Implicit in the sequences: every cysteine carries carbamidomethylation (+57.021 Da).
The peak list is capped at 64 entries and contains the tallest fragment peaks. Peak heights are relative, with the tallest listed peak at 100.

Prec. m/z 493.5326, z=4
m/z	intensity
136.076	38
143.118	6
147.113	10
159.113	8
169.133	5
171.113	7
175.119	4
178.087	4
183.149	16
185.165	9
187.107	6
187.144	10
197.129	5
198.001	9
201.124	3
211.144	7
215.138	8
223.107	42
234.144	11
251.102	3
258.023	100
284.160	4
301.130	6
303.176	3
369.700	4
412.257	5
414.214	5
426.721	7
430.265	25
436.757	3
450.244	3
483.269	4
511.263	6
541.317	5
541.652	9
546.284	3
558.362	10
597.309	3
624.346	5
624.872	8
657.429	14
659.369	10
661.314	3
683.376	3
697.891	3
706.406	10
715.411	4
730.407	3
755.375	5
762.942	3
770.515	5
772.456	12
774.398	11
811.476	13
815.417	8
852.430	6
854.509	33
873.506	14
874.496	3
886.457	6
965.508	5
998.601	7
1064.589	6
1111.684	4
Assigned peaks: 147.113 y1, 234.144 y2, 430.265 y4, 558.362 y5, 657.429 y6, 770.515 y7, 998.601 y9, 1111.684 y10, 624.872 y11^2, 706.406 y12^2, 762.942 y13^2, 811.476 y14^2, 541.317 y14^3, 187.107 b2, 412.257 y4-18, 697.891 y12-17^2, 159.113 a2, 284.160 int. PVS, 414.214 int. IYH, 511.263 int. PIYH, 624.346 int. PIYHI, 136.076 imm(Y), 541.652 y14^3+i
ID: VSYPIYHINNIVKPVSK, probability 99%
Modified residues: none
Molecular formula: C93H147N23O24
Calculated monoisotopic mass: 1970.0989 Da
Intensity explained: 34%
Bonds covered: 13 of 16
Precursor neutral mass: 1970.101 Da

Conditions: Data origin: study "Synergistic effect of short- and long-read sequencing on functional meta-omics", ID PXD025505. Recorded for this sample: organism: human gut metagenome; material: feces; clinical group: healthy; extract: protein fraction from sequential DNA/RNA/protein extraction, in-gel tryptic digest. Digestion protease: trypsin. Acquired on Q Exactive HF.